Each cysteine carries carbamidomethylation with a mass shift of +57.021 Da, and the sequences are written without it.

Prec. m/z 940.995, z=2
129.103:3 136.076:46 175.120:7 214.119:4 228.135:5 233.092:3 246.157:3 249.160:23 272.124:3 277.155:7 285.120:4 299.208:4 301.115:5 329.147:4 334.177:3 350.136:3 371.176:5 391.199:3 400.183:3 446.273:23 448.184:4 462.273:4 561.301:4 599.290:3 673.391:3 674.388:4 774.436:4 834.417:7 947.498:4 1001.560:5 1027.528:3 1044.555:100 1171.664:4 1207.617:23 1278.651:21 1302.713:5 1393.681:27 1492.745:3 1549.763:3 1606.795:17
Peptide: YSNTLMGINITGENLLK
P(correct): 90%
Alternatives: n/a
Theoretical neutral mass: 1879.9713 Da | Cleavages seen: 5 of 16 | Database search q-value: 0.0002 | Source protein: Phosphatase/nucleotidase (TPE_0660, S6A320) | Measured neutral mass: 1879.975 Da | Residues the ladder does not order: Y1-L5, G7-I8, N9-I10, G12-K17
Peak assignments: imm Y 136.08, y12 1302.71, y9 1001.56, y7 774.44, b4-H2O 448.18, y11 1171.66, b2-H2O 233.09, y6 673.39, y1-H2O 129.10

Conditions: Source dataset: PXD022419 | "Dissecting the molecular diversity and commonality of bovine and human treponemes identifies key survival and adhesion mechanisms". Sample conditions: organism: Treponema pedis; material: cell pellet. The digestion used trypsin. Instrument used: Q Exactive.